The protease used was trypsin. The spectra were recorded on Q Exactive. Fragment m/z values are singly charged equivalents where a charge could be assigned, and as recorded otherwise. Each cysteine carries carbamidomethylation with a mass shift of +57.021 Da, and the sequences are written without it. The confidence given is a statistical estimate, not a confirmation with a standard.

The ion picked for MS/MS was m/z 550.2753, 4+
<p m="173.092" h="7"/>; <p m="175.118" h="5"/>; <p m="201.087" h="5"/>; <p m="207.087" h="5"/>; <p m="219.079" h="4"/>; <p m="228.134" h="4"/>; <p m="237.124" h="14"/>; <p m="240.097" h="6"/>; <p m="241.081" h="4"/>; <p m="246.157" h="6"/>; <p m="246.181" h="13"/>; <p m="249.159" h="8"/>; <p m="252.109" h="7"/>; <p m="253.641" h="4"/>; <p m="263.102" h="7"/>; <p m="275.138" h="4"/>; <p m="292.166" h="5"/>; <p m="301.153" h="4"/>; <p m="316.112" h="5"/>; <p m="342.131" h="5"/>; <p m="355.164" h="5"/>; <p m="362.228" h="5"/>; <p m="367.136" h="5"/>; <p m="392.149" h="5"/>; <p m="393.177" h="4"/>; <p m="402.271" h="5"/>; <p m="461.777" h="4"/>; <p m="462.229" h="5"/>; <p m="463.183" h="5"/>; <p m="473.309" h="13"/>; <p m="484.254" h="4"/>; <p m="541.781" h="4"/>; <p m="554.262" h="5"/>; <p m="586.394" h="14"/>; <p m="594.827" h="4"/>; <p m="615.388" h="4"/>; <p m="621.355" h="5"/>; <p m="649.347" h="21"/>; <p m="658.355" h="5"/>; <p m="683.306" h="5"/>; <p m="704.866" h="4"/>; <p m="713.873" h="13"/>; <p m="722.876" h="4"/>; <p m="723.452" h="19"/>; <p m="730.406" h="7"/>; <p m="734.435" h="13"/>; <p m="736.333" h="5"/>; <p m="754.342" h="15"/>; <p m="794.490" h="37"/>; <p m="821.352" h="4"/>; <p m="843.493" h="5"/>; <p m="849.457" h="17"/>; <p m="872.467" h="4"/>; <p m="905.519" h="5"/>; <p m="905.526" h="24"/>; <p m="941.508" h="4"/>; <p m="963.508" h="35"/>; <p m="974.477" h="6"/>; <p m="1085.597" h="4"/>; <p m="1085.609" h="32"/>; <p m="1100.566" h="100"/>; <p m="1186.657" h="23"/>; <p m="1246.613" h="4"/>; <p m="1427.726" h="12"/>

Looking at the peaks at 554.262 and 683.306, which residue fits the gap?
Here the gap is 129.044, a match for glutamate (E) with its residue mass of 129.043.

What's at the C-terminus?
Lysine (K)

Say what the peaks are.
{"EA-CO internal": 173.092, "EA internal": 201.087, "AGV internal": 228.134, "y2": 246.181, "FD internal": 263.102, "b2-NH3": 275.138, "b2": 292.166, "DEA internal": 316.112, "y7^2": 362.228, "FDE internal": 392.149, "TYQ internal": 393.177, "y4": 402.271, "y9^2": 461.777, "FDEA internal": 463.183, "y5": 473.309, "b4": 554.262, "y6": 586.394, "y12-H2O^2": 649.347, "y12^2": 658.355, "b5": 683.306, "y13-H2O^2": 713.873, "y13^2": 722.876, "y7": 723.452, "b6-H2O": 736.333, "b6": 754.342, "y8": 794.490, "y9-NH3": 905.519, "y10": 1085.609, "y11": 1186.657, "y13-NH3": 1427.726}

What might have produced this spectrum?
YKFDEAEETYQAHLAGVVK, near certain, 99%

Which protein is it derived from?
Elongation factor 1-delta (NEMVEDRAFT_v1g219557, A7SYL3), residues 10 to 28.